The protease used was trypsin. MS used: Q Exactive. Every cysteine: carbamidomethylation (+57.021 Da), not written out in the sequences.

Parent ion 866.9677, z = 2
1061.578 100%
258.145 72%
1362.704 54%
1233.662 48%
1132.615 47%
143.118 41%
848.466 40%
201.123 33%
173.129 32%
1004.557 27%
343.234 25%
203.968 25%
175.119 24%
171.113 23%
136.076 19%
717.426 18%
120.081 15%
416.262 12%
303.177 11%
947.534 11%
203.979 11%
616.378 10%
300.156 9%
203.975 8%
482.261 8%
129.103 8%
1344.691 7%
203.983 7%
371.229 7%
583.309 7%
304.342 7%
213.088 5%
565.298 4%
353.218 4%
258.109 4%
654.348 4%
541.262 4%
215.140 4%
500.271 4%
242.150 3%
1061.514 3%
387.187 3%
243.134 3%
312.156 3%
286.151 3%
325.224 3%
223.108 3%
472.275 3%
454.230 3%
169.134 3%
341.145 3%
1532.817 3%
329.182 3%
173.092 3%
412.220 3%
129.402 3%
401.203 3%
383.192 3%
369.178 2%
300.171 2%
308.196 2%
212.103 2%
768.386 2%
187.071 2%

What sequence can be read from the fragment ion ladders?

Precursor: m/z 866.9677; charge: 2+; neutral mass: 1731.921 Da.

y series, C-terminal end first, starting from the mass of water plus a proton (19.018):
y1 175.119: +156.101 = R
y2 303.177: +128.058 = Q
y3 416.262: +113.085 = L/I
y5 616.378: +200.116 = possibly L/I + S, or T + V
y6 717.426: +101.048 = T
y7 848.466: +131.040 = M
y8 947.534: +99.068 = V
y9 1004.557: +57.023 = G
y10 1061.578: +57.021 = G
y11 1132.615: +71.037 = A
y12 1233.662: +101.047 = T
y13 1362.704: +129.042 = E
y15 1532.817: +170.113 = possibly A + V, or G + L/I
From the final y ion to the full peptide (MH+): 200.11 = possibly L/I + S, or T + V

The b ions, taken from the N-terminus, build up from a proton (1.007):
b2 201.123: +200.116 = possibly L/I + S, or T + V
b3 258.145: +57.022 = G
b4 371.229: +113.084 = L/I
b5 500.271: +129.042 = E

These singly charged ions give only part of the sequence: {200.116}GLETAGGVMT{200.116}LQR. L is written for L/I.

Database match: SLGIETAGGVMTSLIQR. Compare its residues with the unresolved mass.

SL weighs 200.116, for the gap of 200.116.
SL weighs 200.116, for the gap of 200.116.
Its calculated mass is 1731.919 Da, and the precursor gives 1731.921.

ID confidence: confident
Peak identities: 143.118 (int LG-CO); 171.113 (int LG); 173.092 (int TA); 173.129 (a2); 175.119 (y1); 201.123 (b2); 215.140 (int IE-CO); 242.150 (int IQ); 243.134 (int IE); 258.145 (b3); 286.151 (y2-NH3); 300.156 (int GIE); 303.177 (y2); 343.234 (a4); 353.218 (b4-H2O); 371.229 (b4); 401.203 (int GIET); 416.262 (y3); 472.275 (a5); 482.261 (b5-H2O); 500.271 (b5); 583.309 (b6-H2O); 616.378 (y5); 654.348 (b7-H2O); 717.426 (y6); 768.386 (b9-H2O); 848.466 (y7); 947.534 (y8); 1004.557 (y9); 1061.578 (y10); 1132.615 (y11); 1233.662 (y12); 1344.691 (y13-H2O); 1362.704 (y13); 1532.817 (y15)